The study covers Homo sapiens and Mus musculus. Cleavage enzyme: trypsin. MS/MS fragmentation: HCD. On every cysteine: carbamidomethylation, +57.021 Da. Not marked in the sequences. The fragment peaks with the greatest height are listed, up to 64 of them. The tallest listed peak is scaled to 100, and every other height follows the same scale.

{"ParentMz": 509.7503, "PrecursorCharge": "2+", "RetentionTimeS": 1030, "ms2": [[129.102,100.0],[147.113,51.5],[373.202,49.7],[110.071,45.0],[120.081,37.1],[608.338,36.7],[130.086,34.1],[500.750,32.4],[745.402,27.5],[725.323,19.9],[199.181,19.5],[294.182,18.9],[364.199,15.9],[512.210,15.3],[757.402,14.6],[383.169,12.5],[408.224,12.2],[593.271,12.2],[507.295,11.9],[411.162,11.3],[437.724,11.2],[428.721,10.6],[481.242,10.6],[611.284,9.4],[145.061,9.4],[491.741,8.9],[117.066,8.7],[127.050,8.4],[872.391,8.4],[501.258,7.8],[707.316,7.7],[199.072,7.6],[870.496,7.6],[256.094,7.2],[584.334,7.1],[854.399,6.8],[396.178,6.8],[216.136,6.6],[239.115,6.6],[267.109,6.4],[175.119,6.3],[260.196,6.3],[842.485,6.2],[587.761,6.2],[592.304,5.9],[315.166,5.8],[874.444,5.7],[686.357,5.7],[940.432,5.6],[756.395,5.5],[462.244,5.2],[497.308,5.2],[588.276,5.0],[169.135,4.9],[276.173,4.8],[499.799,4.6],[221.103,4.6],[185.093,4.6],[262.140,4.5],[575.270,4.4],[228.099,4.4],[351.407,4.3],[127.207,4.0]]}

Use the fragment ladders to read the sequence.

The 2+ precursor ion, m/z 509.7503, has neutral mass 1017.486 Da.

The y ions, taken from the C-terminus, build up from water plus a proton (19.018):
y1 147.113: +128.095 = K
y2 294.182: +147.069 = F
y3 408.224: +114.042 = N
y4 507.295: +99.071 = V
y5 608.338: +101.043 = T
y6 745.402: +137.064 = H
y7 874.444: +129.042 = E
Remaining mass between the last y ion and MH+: 144.05 = possibly G + S (order not shown)

b-ion ladder, read starting at the N-terminus, from a single proton (1.007):
b2 145.061: +144.054 = possibly G + S (order not shown)
b4 411.162: +266.101 = possibly E + H (order not shown)
b5 512.210: +101.048 = T
b6 611.284: +99.074 = V
b7 725.323: +114.039 = N
b8 872.391: +147.068 = F
From the final b ion to the whole peptide (MH+ minus water): 128.09 = K

Putting the steps together: [gap 144.054]EHTVNFK. This is not a full sequence.

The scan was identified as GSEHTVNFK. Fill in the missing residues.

- GS: calculated 144.053, observed 144.054
Calculated mass 1017.488 Da; observed 1017.486 Da.

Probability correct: 99%
Ion assignments:
imm. H	110.071
a2	117.066
imm. F	120.081
b2-H2O	127.050
y1-H2O	129.102
y1-NH3	130.086
b2	145.061
y1	147.113
int(HT-H2O)	221.103
int(HT)	239.115
b3-H2O	256.094
int(EH)	267.109
y2-H2O	276.173
y2	294.182
int(TVN)	315.166
y6-H2O++	364.199
y6++	373.202
a4	383.169
y3	408.224
b4	411.162
y7-H2O++	428.721
y7++	437.724
y8++	481.242
p-H2O++	500.750
y4	507.295
b5	512.210
b6-H2O	593.271
y5	608.338
b6	611.284
b7-H2O	707.316
b7	725.323
y6	745.402
b8	872.391
y7	874.444